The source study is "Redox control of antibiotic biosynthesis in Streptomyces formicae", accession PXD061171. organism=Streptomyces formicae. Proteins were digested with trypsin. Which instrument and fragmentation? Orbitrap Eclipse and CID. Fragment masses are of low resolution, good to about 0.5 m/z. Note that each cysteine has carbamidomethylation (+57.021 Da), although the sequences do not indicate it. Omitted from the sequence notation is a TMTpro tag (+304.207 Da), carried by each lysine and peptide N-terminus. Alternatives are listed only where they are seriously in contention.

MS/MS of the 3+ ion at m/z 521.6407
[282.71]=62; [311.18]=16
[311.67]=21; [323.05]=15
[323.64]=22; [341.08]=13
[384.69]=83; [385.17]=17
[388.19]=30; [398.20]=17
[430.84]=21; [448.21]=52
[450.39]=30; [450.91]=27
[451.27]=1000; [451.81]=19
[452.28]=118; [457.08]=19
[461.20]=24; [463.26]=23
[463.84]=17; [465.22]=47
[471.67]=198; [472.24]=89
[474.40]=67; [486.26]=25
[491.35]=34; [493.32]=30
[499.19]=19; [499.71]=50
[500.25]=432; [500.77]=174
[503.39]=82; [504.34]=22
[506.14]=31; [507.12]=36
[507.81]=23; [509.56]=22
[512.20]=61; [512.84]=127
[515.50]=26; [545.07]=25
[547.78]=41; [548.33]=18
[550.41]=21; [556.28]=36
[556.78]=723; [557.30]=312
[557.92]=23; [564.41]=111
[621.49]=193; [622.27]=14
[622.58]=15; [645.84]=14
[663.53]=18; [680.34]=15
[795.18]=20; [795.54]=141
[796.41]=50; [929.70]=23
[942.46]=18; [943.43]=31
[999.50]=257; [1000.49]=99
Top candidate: FN[+0.9840]LDFGLK (95%)
Molecular formula: C62[13C]14H117N11[15N]4O19
Calculated mass: 1561.9001 Da
Precursor error: +0.1 ppm
Bond coverage: 5 of 7
Source protein: Aminopeptidase N (KY5_7107c, A0A291QL00)
Position in protein: 81-88
Marked peaks:
282.71: y2++
384.69: y4++
451.27: y1+
471.67: b5++
491.35: b6-H2O++
500.25: b6++
556.28: y7++
557.30: b7++
564.41: y2+
621.49: y3+
795.54: b4+
796.41: b4+ isotope
942.46: b5+
999.50: b6+
1000.49: b6+ isotope